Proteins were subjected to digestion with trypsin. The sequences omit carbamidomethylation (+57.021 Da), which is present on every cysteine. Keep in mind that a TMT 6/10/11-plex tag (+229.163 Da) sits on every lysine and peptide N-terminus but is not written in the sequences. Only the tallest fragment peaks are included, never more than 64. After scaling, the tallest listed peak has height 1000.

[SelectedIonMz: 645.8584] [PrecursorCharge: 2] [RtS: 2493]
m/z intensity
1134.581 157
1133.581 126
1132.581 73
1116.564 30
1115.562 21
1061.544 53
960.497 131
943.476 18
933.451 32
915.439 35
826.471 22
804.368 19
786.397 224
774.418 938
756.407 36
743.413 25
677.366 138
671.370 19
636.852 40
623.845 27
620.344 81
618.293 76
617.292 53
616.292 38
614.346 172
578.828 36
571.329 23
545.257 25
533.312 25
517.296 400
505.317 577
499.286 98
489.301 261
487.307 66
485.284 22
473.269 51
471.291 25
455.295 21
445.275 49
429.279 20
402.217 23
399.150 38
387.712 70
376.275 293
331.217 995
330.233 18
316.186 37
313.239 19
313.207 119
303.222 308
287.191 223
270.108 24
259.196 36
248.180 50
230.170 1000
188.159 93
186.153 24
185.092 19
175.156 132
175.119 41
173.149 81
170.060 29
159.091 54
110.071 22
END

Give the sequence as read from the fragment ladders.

The precursor at m/z 645.8584, charge 2+, has a neutral mass of 1289.702 Da.

Start at 19.018 (water plus a proton) and follow the y series from the C-terminus:
y1 376.275: +357.257 = K(+229.16)
y2 505.317: +129.042 = E
y3 620.344: +115.027 = D
y4 677.366: +57.022 = G
y5 774.418: +97.052 = P
y6 960.497: +186.079 = W
Step from the final y ion to the whole peptide (MH+): 330.21 = T with the terminal +229.16

b series, N-terminal residue first, counted from a proton (1.007):
b1 331.217: +330.210 = T with the terminal +229.16
b2 517.296: +186.079 = W
b3 614.346: +97.050 = P
b4 671.370: +57.024 = G
b5 786.397: +115.027 = D
b6 915.439: +129.042 = E
From the end of the b ladder to the whole peptide (MH+, less water): 357.26 = K(+229.16)

The peptide that matches is TWPGDEK, with a calculated mass of 1289.702 Da.

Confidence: 99%
Peak annotations:
imm(W) 159.091
intact tag 230.170
int PGD 270.108
a1 303.222
b1 331.217
y1 376.275
y5++ 387.712
int PGDE 399.150
y2-H2O 487.307
a2 489.301
b2-H2O 499.286
y2 505.317
b2 517.296
b3 614.346
y3 620.344
precursor-H2O++ 636.852
b4 671.370
y4 677.366
y5-H2O 756.407
y5 774.418
b5 786.397
b6 915.439
y6-NH3 943.476
y6 960.497